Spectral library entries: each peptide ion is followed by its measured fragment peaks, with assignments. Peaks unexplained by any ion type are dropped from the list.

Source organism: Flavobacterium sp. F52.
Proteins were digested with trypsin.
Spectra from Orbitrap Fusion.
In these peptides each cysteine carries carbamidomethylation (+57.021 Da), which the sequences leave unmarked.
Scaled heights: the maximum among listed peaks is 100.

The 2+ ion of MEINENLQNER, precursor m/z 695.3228
233.097;9.1 <a2>
261.091;40.8 <b2>
304.164;7.2 <y2>
374.174;13.3 <b3>
418.202;16.2 <y3>
471.193;9.3 <b4-NH3>
488.215;7.7 <b4>
508.735;5.9 <y8^2>
546.261;48.1 <y4>
556.275;4.4 <y9-H2O^2>
556.769;11.4 <y9-NH3^2>
565.281;18.1 <y9^2>
589.264;4.4 <a5>
617.261;12.1 <b5>
659.343;32.9 <y5>
686.320;13.6 <precursor-H2O^2>
686.810;36.7 <precursor-NH3^2>
731.307;4.6 <b6>
773.388;73.8 <y6>
885.403;6.4 <y7-NH3>
902.429;48.2 <y7>
999.442;8.0 <y8-NH3>
1016.474;100.0 <y8>
1129.558;24.3 <y9>
Confidence: 0.99